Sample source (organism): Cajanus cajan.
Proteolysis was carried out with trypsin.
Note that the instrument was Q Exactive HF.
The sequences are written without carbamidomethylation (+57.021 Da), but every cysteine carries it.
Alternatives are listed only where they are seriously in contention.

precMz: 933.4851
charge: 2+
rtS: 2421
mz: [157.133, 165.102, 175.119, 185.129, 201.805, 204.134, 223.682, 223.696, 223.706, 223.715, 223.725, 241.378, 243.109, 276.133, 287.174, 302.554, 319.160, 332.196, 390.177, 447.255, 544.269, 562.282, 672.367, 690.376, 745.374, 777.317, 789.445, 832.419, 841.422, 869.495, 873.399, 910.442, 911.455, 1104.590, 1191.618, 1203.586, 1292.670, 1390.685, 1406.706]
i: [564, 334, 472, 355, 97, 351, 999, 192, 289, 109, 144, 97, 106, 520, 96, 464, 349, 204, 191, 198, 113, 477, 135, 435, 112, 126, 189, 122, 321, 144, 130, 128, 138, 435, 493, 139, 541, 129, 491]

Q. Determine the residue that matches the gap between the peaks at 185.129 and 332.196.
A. The residue matching the gap of 147.067 is phenylalanine (F), residue mass 147.068.

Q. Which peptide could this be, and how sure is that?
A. AIFQNTSSEVVKDKDGK
ID confidence: almost certain
Could also be: none

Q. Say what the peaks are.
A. {"157.133": "a2", "185.129": "b2", "204.134": "y2", "243.109": "int. QN", "276.133": "int. FQ", "319.160": "y3", "332.196": "b3", "390.177": "int. FQN", "447.255": "y4", "544.269": "y5-H2O", "562.282": "y5", "672.367": "y6-H2O", "690.376": "y6", "789.445": "y7", "832.419": "y15-H2O²⁺", "841.422": "y15²⁺", "1104.590": "y10", "1191.618": "y11", "1292.670": "y12", "1406.706": "y13"}